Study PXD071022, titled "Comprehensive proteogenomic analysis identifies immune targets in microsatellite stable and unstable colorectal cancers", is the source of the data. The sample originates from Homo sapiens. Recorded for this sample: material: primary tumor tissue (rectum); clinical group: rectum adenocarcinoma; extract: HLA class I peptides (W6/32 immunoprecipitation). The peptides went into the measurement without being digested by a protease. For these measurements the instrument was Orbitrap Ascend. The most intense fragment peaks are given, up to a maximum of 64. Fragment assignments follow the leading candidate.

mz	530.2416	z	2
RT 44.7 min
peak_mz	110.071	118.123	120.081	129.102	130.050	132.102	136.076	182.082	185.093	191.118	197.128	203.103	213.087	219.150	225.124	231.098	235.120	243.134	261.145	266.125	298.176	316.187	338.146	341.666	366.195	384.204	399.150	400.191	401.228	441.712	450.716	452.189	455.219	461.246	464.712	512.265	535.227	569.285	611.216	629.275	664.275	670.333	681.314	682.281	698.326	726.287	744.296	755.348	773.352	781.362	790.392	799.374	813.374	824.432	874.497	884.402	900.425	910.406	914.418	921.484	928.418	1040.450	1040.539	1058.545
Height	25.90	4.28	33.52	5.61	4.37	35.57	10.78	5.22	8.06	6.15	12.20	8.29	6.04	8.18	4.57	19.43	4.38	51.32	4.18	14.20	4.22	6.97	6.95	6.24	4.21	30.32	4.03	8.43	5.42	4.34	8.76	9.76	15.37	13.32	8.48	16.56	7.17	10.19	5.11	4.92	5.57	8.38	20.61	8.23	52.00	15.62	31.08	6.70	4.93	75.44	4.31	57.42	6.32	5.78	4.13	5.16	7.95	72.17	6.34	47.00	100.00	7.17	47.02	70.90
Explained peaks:
* 132.102 = y1 +L
* 316.187 = y3 +PS
* 338.146 = b3 +EAH
* 629.275 = b5 +YQ
* 744.296 = b6 +D
* 298.176 = y3-18
* 726.287 = b6-18
* 110.071 = imm H
* 136.076 = imm Y
Likeliest peptide: EAHYQDPSL, 0.90
Molecular formula: C46H66N12O17 | Calculated mass: 1058.4669 Da | Intensity explained: 13% | Bond coverage: 4 of 8 | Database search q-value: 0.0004 | From protein: WASH complex subunit 5 (WASHC5, Q12768) | Residues: 992-1000 | Order taken from the database: E1-H3, Y4-Q5, P7-S8
Further peaks fit a co-eluting peptide: FVHQGETEL (2+, m/z 530.26): y2 261.145, b3 384.204, b4 512.265, b5 569.285, b6 698.326, b7 799.374, y7 813.374, b8 928.418